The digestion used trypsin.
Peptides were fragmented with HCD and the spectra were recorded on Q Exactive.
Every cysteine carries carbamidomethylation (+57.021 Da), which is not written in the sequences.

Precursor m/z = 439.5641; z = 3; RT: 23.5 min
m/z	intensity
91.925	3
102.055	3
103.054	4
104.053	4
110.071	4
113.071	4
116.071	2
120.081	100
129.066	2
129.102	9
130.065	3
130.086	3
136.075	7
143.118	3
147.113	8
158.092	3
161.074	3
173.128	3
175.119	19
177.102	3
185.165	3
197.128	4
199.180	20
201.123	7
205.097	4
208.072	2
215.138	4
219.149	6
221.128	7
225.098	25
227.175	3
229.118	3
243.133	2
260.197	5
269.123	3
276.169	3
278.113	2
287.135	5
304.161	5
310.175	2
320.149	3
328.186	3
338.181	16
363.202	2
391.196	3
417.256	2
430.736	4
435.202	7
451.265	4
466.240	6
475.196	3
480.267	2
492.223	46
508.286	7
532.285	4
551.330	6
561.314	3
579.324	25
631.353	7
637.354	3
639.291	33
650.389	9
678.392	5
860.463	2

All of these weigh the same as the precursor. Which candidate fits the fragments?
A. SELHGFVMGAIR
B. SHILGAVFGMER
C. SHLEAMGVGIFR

B (SHILGAVFGMER).

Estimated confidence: confident, 99%
Ions assigned: y1 = 175.119 | y2 = 304.161 | y3 = 435.202 | y4 = 492.223 | y5 = 639.291 | y5++ = 320.149 | b2 = 225.098 | b3 = 338.181 | b4 = 451.265 | b5 = 508.286 | b6 = 579.324 | b7 = 678.392 | y1-NH3 = 158.092 | y2-NH3 = 287.135 | y4-NH3 = 475.196 | b6-H2O = 561.314 | a6 = 551.330 | internal-GA = 129.066 | internal-FG-CO = 177.102 | internal-IL-CO = 199.180 | internal-FG = 205.097 | internal-IL = 227.175 | imm(E) = 102.055 | imm(M) = 104.053 | imm(H) = 110.071 | imm(F) = 120.081